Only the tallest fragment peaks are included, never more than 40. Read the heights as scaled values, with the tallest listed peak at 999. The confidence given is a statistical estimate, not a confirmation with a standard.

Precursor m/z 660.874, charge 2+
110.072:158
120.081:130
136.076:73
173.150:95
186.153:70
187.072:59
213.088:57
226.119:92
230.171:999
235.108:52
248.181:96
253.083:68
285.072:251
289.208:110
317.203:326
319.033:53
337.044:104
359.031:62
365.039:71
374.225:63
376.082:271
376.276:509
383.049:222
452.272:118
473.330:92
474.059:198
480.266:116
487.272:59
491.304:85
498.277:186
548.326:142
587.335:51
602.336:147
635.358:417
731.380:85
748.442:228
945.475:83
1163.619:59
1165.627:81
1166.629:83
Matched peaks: none made
Candidate: no reliable match
Neutral mass: 1319.733 Da

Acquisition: In terms of species, the sample is from Mus musculus. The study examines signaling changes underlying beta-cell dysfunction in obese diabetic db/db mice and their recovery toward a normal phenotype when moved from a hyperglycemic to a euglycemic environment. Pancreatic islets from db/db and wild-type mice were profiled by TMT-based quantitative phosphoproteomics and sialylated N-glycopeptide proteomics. Recorded for this sample: strain: C57BL/6J; material: pancreatic islets.